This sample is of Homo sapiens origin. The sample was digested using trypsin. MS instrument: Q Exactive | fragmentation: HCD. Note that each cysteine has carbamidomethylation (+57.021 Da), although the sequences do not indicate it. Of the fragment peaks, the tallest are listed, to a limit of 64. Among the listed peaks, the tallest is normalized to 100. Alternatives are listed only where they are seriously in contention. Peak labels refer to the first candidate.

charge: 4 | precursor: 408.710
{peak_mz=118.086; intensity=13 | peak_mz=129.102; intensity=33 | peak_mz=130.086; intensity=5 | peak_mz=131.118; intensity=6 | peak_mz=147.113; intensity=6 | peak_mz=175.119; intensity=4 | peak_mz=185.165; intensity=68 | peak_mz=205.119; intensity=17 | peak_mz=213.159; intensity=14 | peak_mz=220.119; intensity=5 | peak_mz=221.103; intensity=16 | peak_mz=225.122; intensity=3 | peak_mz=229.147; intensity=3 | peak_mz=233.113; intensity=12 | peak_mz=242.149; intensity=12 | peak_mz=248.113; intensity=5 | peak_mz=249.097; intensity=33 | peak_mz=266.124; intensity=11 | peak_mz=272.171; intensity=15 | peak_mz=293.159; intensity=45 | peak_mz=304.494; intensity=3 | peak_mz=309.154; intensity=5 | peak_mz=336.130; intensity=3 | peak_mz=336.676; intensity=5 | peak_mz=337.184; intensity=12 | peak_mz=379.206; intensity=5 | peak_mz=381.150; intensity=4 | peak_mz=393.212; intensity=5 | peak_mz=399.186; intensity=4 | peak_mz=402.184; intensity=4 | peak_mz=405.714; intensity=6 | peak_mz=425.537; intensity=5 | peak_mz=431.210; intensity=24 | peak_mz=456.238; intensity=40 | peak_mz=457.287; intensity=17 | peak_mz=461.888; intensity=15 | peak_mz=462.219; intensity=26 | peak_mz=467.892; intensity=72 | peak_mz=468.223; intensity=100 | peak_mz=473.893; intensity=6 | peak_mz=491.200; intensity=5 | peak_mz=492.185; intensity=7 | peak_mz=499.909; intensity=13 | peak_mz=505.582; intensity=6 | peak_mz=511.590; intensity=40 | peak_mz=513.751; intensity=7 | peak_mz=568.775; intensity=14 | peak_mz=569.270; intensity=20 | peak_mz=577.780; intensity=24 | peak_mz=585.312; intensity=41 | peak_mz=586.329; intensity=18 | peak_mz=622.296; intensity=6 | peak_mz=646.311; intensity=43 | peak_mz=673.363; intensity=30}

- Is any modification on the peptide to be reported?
  No, none to report.

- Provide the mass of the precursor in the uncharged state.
  The value is 1630.811 Da, the product of (m/z − 1.00728) and 4.

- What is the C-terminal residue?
  The residue is arginine (R).

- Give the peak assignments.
  175.119 is y1, 272.171 is y2, 457.287 is y4, 229.147 is y4(2+), 586.329 is y5, 673.363 is y6, 337.184 is y6(2+), 405.714 is y7(2+), 456.238 is y8(2+), 304.494 is y8(3+), 513.751 is y9(2+), 577.780 is y10(2+), 646.311 is y11(2+), 431.210 is y11(3+), 473.893 is y12(3+), 511.590 is y13(3+), 213.159 is b2, 568.775 is y10-H2O(2+), 569.270 is y10-NH3(2+), 185.165 is a2, 242.149 is internal IQ, 266.124 is internal QH, 379.206 is internal IQH, 381.150 is internal HQD

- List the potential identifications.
  VIQHQDTHSEGKPR, probability 0.99

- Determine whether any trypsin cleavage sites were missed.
  No site was missed.

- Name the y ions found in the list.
  y1, y2, y4, y5, y6, y7, y8, y9, y10, y11, y12 and y13.